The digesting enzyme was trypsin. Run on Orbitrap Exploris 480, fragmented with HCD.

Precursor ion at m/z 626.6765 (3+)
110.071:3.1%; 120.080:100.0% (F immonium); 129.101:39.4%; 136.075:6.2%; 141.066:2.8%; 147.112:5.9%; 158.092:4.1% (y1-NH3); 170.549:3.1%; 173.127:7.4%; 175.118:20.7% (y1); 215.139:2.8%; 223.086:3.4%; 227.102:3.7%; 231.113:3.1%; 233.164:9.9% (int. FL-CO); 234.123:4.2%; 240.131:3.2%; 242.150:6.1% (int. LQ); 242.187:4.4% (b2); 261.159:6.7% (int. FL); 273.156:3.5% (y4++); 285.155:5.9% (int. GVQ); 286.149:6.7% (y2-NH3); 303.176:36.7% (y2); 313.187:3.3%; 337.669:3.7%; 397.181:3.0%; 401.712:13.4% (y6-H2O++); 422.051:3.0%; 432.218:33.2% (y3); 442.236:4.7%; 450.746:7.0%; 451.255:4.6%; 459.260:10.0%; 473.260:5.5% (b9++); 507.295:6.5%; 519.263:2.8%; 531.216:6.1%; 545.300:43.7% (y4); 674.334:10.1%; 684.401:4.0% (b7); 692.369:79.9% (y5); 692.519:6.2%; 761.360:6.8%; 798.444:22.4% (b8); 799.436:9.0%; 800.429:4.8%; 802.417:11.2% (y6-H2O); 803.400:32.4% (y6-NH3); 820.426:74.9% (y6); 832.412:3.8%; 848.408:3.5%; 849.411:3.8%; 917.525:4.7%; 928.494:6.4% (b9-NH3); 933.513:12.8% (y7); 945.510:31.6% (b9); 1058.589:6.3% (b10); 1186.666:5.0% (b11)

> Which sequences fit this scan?
LKGVQGTNFLQFLEQR
Confidence: 0.98